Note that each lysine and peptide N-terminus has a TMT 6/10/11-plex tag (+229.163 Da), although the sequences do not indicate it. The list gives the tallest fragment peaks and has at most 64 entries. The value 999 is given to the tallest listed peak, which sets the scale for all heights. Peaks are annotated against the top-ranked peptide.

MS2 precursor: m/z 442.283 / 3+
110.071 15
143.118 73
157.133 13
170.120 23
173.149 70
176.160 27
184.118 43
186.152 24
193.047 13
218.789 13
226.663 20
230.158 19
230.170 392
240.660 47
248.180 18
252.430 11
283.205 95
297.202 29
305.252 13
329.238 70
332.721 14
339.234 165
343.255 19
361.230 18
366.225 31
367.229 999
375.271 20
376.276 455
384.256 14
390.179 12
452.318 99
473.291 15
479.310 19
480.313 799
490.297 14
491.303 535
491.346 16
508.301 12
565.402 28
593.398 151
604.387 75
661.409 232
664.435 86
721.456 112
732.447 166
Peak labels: 110.07 -> H immonium, 184.12 -> b1^2+, 230.17 -> tag ion, 240.66 -> b2^2+, 297.20 -> b3^2+, 332.72 -> b4^2+, 339.23 -> a1, 361.23 -> b5^2+, 367.23 -> b1, 376.28 -> y1, 452.32 -> a2, 473.29 -> y2-H2O, 480.31 -> b2, 491.30 -> y2, 565.40 -> a3, 593.40 -> b3, 604.39 -> y3, 661.41 -> y4, 664.44 -> b4, 721.46 -> b5, 732.45 -> y5
Sequences that fit:
* HLLAGLDK (high, 99%)
Mods: only the fixed ones; Elemental formula: C55[13C]8H107N13[15N]2O15; Calculated mass: 1323.8280 Da; Matched intensity: 87%; Cleavages seen: 7 of 7

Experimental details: Source species: Canis lupus familiaris. Sample conditions: strain: MDCK-II. The peptides come from proteins digested with trypsin. Instrument: Orbitrap Fusion Lumos.